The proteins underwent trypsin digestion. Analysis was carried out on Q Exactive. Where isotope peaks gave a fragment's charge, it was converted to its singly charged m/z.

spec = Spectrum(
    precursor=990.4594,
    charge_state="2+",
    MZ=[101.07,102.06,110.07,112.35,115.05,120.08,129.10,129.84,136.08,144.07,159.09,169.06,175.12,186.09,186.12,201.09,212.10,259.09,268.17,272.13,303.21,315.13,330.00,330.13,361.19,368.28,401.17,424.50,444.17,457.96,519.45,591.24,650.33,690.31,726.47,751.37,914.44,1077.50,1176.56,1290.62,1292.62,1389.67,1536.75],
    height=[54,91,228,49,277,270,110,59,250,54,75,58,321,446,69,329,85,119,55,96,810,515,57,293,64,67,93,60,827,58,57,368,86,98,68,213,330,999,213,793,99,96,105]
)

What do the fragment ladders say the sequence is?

Precursor m/z 990.4594, charge 2+, neutral mass 1978.904 Da.

y ladder from the C-terminus, baseline water + proton = 19.018:
y1 175.12: +156.10 = R
y2 303.21: +128.09 = K
y? 650.33: +347.12 = an unresolved gap
y? 751.37: +101.04 = T
y? 914.44: +163.07 = Y
y? 1077.50: +163.06 = Y
y? 1176.56: +99.06 = V
y? 1290.62: +114.06 = N
y? 1389.67: +99.05 = V
y? 1536.75: +147.08 = F
Subtracting the last y ion from MH+: 443.16 = an unresolved gap

b series, N-terminal end first, starting from the mass of a proton (1.007):
b? 115.05: +114.04 = maybe N, or G + G
b? 186.09: +71.04 = A
b? 315.13: +129.04 = E
b? 444.17: +129.04 = E
b? 591.24: +147.07 = F
b? 690.31: +99.07 = V

These steps get as far as <114.04>AEEFVNVYYT<347.12>KR, leaving the gaps open.

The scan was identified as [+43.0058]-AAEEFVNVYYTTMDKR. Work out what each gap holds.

[+43.0058]-A accounts for the 114.04 gap (calc. 114.043).
TMD accounts for the 347.12 gap (calc. 347.115).
Total: 1978.909 Da calculated, 1978.904 Da from the precursor.

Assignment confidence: 0.90
Matched peaks: 102.06 [immonium E]; 115.05 [b1]; 120.08 [immonium F]; 136.08 [immonium Y]; 175.12 [y1]; 186.09 [b2]; 201.09 [internal AE]; 259.09 [internal EE]; 303.21 [y2]; 315.13 [b3]; 330.13 [internal AEE]; 361.19 [internal FVN]; 444.17 [b4]; 591.24 [b5]; 650.33 [y5]; 690.31 [b6]; 751.37 [y6]; 914.44 [y7]; 1077.50 [y8]; 1176.56 [y9]; 1290.62 [y10]; 1389.67 [y11]; 1536.75 [y12]